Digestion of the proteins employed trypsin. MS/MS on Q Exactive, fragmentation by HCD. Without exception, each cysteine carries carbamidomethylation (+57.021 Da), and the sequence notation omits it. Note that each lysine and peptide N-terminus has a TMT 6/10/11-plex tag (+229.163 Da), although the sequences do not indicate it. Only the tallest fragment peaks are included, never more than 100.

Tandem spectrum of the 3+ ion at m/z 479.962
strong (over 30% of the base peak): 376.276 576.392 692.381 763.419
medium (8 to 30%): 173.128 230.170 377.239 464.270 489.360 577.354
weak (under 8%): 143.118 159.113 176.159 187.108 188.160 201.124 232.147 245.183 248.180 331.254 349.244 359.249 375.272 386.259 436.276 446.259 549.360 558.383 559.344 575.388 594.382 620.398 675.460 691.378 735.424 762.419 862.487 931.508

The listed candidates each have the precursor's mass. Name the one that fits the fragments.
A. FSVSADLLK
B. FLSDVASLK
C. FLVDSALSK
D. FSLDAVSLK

Answer: D, FSLDAVSLK.

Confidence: very strong, 99%
What each peak is:
internal VS-CO 159.113
internal SL-CO 173.128
internal VS 187.108
internal SL 201.124
tag ion 230.170
y2(2+) 245.183
a1 349.244
y1-NH3 359.249
y1 376.276
b1 377.239
a2 436.276
b2-H2O 446.259
b2 464.270
y2 489.360
a3 549.360
y3-H2O 558.383
b3-H2O 559.344
y3 576.392
b3 577.354
y4 675.460
b4 692.381
a5 735.424
b5 763.419
b6 862.487
b7-H2O 931.508